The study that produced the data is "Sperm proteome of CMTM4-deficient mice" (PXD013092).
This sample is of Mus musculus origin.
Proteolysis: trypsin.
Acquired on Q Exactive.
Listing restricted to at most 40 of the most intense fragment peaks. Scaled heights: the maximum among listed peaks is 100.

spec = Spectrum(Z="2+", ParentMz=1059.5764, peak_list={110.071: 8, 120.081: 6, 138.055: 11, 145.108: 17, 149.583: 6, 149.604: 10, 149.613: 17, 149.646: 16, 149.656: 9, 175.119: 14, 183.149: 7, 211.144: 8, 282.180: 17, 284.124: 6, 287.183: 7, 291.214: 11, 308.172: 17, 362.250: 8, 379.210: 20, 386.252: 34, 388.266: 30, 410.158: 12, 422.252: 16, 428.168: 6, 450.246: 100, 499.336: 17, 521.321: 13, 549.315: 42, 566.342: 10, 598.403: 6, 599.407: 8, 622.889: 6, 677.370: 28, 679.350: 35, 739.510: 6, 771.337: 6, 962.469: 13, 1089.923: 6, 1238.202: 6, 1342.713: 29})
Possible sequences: {"(itraq4)-YAAVQVPIAVPADQTFQR": "confident"}
PTMs: an iTRAQ 4-plex tag on the N-terminus
Monoisotopic mass: 2117.1391 Da
Error: -0.4 ppm
Share of listed intensity explained: 60%
Bond coverage: 9 of 17
From protein: Isoform 2 of Calcium-binding tyrosine phosphorylation-regulated protein (Cabyr, Q9D424-2)
Residues: 294-311
Residues whose order the peaks leave open: P7-V10, P11-D13, Q14-Q17
Interpreted peaks: 120.081 (imm. F) | 145.108 (tag ion) | 175.119 (y1) | 183.149 (internal PI-CO) | 211.144 (internal PI) | 282.180 (internal PIA) | 284.124 (internal PAD) | 308.172 (b1) | 379.210 (b2) | 422.252 (a3) | 450.246 (b3) | 521.321 (a4) | 549.315 (b4) | 677.370 (b5) | 679.350 (y5) | 962.469 (y8) | 1342.713 (y12)